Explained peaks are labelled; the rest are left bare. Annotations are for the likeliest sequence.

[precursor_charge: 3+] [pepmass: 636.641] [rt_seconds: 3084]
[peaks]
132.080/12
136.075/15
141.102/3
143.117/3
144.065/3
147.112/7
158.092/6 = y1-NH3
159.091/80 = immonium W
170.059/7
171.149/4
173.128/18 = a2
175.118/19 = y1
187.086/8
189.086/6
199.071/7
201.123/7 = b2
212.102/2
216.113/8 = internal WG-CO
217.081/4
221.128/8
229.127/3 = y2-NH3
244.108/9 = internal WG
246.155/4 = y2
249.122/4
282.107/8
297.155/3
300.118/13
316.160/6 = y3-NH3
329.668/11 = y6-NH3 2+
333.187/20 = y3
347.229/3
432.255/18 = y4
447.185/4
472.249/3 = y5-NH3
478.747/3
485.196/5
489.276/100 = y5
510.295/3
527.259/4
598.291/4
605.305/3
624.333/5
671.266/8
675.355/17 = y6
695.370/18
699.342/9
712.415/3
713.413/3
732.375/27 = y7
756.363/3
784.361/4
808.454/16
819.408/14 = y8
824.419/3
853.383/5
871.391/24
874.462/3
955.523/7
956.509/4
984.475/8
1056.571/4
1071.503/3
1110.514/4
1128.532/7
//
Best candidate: SIWGMATGD[Carbamidomethyl]ISGWGVSAR, speculative, 20%; or SIWGM[Carbamidomethyl]ATGDISGWGVSAR, speculative, 5%
These differ only in where the modification sits.
Measured neutral mass: 1906.901 Da

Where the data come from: The biological source of the sample is Phaeodactylum tricornutum. Sample conditions: material: cells. The peptides result from digestion with trypsin. The experiment used Q Exactive Plus as its mass spectrometer.